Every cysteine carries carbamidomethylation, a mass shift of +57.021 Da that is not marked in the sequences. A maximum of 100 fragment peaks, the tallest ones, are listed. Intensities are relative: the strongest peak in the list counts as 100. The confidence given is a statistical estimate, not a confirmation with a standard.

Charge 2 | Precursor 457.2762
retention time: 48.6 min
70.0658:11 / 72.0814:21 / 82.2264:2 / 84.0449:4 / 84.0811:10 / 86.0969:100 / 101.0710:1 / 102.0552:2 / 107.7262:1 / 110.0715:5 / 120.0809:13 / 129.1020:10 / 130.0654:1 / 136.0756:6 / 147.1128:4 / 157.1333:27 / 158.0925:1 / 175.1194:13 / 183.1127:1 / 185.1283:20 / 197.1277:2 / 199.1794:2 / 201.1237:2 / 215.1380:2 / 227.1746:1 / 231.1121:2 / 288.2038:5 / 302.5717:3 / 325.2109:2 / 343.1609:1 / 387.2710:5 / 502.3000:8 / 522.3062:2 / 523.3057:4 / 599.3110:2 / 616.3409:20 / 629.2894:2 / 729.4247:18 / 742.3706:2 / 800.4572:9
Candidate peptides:
- LALNDVLR, probability 99%
Chemical formula: C40H72N12O12
Calculated mass: 912.5393 Da
Precursor error: -1.6 ppm
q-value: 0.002
Species: Frankia alni
Neutral mass: 912.538 Da
Fragment matches: 72.0814 V immonium, 86.0969 L/I immonium, 157.1333 a2, 158.0925 y1-17, 175.1194 y1, 185.1283 b2, 288.2038 y2, 343.1609 internal LND, 387.2710 y3, 502.3000 y4, 599.3110 y5-17, 616.3409 y5, 729.4247 y6, 800.4572 y7

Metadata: Origin (species): Frankia alni. Sample details: strain: ACN14a. Proteolysis: trypsin. The experiment used Q Exactive HF as its mass spectrometer.